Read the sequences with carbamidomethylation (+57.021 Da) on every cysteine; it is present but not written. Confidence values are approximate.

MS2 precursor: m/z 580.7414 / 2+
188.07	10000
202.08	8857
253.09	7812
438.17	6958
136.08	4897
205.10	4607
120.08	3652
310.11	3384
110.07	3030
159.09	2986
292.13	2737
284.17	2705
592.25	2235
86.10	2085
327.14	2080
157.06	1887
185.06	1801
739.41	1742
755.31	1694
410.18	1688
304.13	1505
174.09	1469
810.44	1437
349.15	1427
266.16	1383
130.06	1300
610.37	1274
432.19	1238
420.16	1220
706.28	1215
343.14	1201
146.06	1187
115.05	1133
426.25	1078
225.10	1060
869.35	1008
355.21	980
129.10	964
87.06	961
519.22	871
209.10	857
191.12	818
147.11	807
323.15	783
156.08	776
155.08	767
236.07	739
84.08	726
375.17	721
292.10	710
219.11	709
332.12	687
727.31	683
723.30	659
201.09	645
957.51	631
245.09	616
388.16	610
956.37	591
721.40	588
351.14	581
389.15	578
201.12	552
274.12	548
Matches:
1. DHGQPGYNSW, 0.99
Mass error: -0.0 ppm; Share of listed intensity explained: 56%; Bond coverage: 7 of 9; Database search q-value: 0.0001; Protein's organism: Homo sapiens; Precursor neutral mass: 1159.468 Da; Peptide ends: one end was not made by the enzyme
Fragment annotation: 87.06 -> imm(N), 110.07 -> imm(H), 136.08 -> imm(Y), 155.08 -> int. PG, 159.09 -> imm(W), 174.09 -> int. NS-CO, 202.08 -> int. NS, 205.10 -> y1, 225.10 -> a2, 253.09 -> b2, 274.12 -> y2-H2O, 292.10 -> b3-H2O, 292.13 -> y2, 310.11 -> b3, 323.15 -> int. HGQ, 388.16 -> y3-H2O, 389.15 -> y3-NH3, 410.18 -> a4, 420.16 -> b4-H2O, 432.19 -> int. PGYN, 438.17 -> b4, 519.22 -> int. PGYNS, 592.25 -> b6, 706.28 -> y6-NH3, 723.30 -> y6, 727.31 -> a7, 755.31 -> b7, 869.35 -> b8

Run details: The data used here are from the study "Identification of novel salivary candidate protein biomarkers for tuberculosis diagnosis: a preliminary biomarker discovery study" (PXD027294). In terms of species, the sample is from Homo sapiens. Sample conditions: material: saliva. The enzyme used for digestion was trypsin. Data were collected with HCD fragmentation on Q Exactive.